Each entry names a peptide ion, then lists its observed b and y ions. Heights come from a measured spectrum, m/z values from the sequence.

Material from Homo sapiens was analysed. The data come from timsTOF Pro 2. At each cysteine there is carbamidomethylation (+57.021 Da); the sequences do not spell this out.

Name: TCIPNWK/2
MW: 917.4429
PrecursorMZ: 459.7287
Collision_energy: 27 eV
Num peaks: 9
262.086 17 b2
333.192 12 y2
375.170 6 b3
447.235 20 y3
544.288 100 y4
586.265 3 b5
657.372 42 y5
772.345 4 b6
817.403 11 y6

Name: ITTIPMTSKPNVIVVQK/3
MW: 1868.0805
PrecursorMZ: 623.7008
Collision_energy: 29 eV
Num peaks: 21
275.171 11 y2
316.187 7 b3
374.240 8 y3
429.271 7 b4
448.782 6 y8++
473.308 7 y4
512.829 6 y9++
535.799 8 b10++
556.345 8 y10++
586.392 2 y5
606.869 4 y11++
672.389 4 y12++
720.916 100 y13++
777.458 8 y14++
799.504 3 y7
827.982 8 y15++
878.505 12 y16++
896.556 8 y8
1024.651 3 y9
1212.731 7 y11
1343.771 2 y12

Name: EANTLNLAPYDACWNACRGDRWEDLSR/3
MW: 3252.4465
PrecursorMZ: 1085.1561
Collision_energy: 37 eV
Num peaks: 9
375.235 100 y3
490.262 63 y4
643.305 82 b6
756.389 55 b7
827.426 68 b8
1087.542 76 b10
1202.569 99 b11
1363.103 97 y22++
1440.117 75 b24++

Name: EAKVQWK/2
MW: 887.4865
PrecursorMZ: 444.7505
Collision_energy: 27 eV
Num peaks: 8
333.192 100 y2
428.250 33 b4
461.251 50 y3
556.309 20 b5
560.319 57 y4
688.414 48 y5
742.388 56 b6
759.451 58 y6

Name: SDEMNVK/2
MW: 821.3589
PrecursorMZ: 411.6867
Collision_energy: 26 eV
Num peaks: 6
246.181 32 y2
332.109 29 b3
360.224 54 y3
491.265 85 y4
620.307 100 y5
735.334 26 y6

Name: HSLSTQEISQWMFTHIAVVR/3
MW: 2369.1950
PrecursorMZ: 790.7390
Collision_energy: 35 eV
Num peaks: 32
225.098 73 b2
373.256 66 y3
392.185 88 b7++
398.245 71 y7++
444.293 48 y4
471.780 54 y8++
537.300 81 y9++
557.377 85 y5
630.340 43 y10++
649.312 64 b11++
654.321 60 b6
694.369 62 y11++
694.436 41 y6
783.363 52 b7
794.427 37 y13++
795.484 39 y7
858.948 49 y14++
896.447 20 b8
907.420 100 b15++
922.977 53 y15++
942.552 61 y8
963.962 37 b16++
973.501 55 y16++
983.479 39 b9
1017.017 39 y17++
1073.559 72 y18++
1073.592 54 y9
1111.538 53 b10
1117.075 82 y19++
1259.672 43 y10
1387.730 47 y11
1474.762 33 y12

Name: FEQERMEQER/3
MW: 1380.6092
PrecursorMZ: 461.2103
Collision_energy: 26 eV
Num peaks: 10
304.162 21 y2
405.177 17 b3
424.706 15 y6++
432.220 18 y3
489.227 18 y7++
534.219 17 b4
553.256 61 y8++
561.263 36 y4
617.778 100 y9++
692.303 37 y5

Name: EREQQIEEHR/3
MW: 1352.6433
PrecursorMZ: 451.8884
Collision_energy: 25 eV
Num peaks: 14
286.151 10 b2
312.178 27 y2
336.159 10 b5++
392.701 8 b6++
415.194 17 b3
441.220 38 y3
543.252 39 b4
570.263 100 y4
671.311 59 b5
683.347 25 y5
784.395 13 b6
811.406 4 y6
913.437 4 b7
1042.480 3 b8

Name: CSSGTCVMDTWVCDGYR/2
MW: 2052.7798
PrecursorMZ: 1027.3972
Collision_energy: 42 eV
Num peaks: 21
335.102 26 b3
338.182 50 y2
392.123 32 b4
395.204 60 y3
493.171 71 b5
510.231 61 y4
653.202 32 b6
670.261 100 y5
752.270 41 b7
769.330 49 y6
883.311 34 b8
955.409 39 y7
998.338 28 b9
1056.457 45 y8
1099.385 37 b10
1171.484 36 y9
1285.465 20 b11
1302.524 33 y10
1384.533 30 b12
1401.593 31 y11
1561.623 31 y12

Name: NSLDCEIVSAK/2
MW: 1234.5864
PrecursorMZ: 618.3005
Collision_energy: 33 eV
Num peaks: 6
404.250 50 y4
517.334 57 y5
646.377 94 y6
806.408 25 y7
921.435 100 y8
1034.519 42 y9

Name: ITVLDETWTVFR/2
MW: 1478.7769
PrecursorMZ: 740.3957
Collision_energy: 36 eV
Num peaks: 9
421.256 59 y3
522.303 83 y4
542.318 59 b5
708.383 100 y5
809.430 90 y6
938.473 64 y7
1053.500 52 y8
1166.584 79 y9
1265.652 25 y10